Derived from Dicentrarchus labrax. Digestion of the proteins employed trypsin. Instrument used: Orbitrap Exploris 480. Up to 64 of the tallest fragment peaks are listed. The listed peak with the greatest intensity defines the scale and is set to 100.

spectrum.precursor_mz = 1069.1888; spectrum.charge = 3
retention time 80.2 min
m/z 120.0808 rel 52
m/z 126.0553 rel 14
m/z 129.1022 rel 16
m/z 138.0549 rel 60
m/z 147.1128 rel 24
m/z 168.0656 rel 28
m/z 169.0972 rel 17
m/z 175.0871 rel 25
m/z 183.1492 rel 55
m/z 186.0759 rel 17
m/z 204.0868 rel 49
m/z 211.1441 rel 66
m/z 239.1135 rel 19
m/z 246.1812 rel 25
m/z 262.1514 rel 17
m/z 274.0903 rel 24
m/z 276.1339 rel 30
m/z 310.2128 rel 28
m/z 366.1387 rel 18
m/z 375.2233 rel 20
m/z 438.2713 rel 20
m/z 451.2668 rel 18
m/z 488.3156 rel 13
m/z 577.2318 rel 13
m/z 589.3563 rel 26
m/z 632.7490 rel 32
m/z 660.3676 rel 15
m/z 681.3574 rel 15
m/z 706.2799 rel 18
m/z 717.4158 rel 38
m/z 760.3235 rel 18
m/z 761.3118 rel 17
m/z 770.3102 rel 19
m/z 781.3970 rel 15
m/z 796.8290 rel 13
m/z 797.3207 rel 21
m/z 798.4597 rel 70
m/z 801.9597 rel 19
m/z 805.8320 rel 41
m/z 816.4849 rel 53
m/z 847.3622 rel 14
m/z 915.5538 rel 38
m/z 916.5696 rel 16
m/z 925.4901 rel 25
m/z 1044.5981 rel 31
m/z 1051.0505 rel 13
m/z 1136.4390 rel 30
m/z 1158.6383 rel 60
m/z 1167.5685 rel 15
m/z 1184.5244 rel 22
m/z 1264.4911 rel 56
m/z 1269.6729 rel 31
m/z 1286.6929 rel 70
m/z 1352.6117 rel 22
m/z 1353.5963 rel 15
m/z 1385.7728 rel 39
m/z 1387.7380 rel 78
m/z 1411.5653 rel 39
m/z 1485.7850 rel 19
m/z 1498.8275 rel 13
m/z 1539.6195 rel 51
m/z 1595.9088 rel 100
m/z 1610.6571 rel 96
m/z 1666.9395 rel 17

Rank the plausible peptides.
{"TSSEAFHSC[Carbamidomethyl]EQFQAPLVQNEVVQTLEVK": "very high"}

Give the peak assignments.
imm. F 120.0808
y1-H2O+ 129.1022
y1+ 147.1128
int(AP) 169.0972
int(PL-CO) 183.1492
int(PL) 211.1441
y2+ 246.1812
int(QF) 276.1339
int(PLV) 310.2128
y3+ 375.2233
int(PLVQ) 438.2713
y4+ 488.3156
y5+ 589.3563
b11++ 632.7490
int(PLVQNE) 681.3574
b12++ 706.2799
y6+ 717.4158
b7+ 760.3235
b13-H2O++ 761.3118
b13++ 770.3102
b14-H2O++ 796.8290
b14-NH3++ 797.3207
y14++ 798.4597
b14++ 805.8320
y7+ 816.4849
b8+ 847.3622
y8+ 915.5538
y9+ 1044.5981
b10+ 1136.4390
y10+ 1158.6383
b11+ 1264.4911
y11-NH3+ 1269.6729
y11+ 1286.6929
y12+ 1385.7728
b12+ 1411.5653
y13+ 1498.8275
b13+ 1539.6195
y14+ 1595.9088
b14+ 1610.6571
y15+ 1666.9395

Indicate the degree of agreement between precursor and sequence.
Calculated m/z 1069.1872 implies an error of +1.5 ppm.

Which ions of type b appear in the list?
b7, b8, b10, b11, b12, b13 and b14.

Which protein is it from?
Alpha-2-macroglobulin (LOC127362163, A0A8P4KEH9), residues 77 to 104.